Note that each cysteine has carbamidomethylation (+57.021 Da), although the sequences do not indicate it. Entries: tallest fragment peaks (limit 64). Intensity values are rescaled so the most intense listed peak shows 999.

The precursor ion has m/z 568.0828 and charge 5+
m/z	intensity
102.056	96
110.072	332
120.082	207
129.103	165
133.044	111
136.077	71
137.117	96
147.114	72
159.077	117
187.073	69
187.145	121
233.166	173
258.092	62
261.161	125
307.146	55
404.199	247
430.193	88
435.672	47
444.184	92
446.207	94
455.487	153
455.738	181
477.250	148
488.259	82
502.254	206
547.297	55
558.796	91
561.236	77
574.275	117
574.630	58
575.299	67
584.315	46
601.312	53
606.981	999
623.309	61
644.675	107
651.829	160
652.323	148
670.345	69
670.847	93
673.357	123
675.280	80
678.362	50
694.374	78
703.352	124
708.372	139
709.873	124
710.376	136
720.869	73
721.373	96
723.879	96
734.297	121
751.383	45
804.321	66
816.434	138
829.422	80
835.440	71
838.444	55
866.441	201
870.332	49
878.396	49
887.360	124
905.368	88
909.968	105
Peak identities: 147.114 (y(1)+), 307.146 (y(2)+), 404.199 (y(3)+), 703.352 (y(6)+), 816.434 (y(7)+), 477.250 (y(8)++), 584.315 (y(10)++), 574.630 (y(15)+++), 909.968 (y(16)++), 606.981 (y(16)+++), 644.675 (y(17)+++), 678.362 (y(18)+++), 721.373 (y(19)+++), 187.073 (b(2)+), 430.193 (b(4)+), 561.236 (b(5)+), 675.280 (b(6)+), 804.321 (b(7)+), 905.368 (b(8)+), 129.103 (y(1)-H2O+), 887.360 (b(8)-H2O+), 444.184 (b(8)-H2O++), 159.077 (a(2)+), 258.092 (int. PC), 446.207 (int. AKDM), 102.056 (E immonium), 110.072 (H immonium), 133.044 (C(cam) immonium)
Peptide: DAKDMNETLPGERPDTIHLEGLPCK
Confidence: confident, 99%
Modifications: only the fixed ones; Elemental formula: C119H194N34O42S2; From protein: A-kinase anchor protein 17A (AKAP17A, Q02040); Residues: 133-157; Precursor neutral mass: 2835.378 Da

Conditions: Sample: Homo sapiens. Experimental condition: extract: whole proteome; method: triplex SILAC (light/medium/heavy), basic reversed-phase fractionation, Q Exactive; silac mix: light DMSO, medium lenalidomide 1 uM, heavy lenalidomide 10 uM; fraction: 22. The proteins underwent trypsin digestion. Fragmentation type: HCD.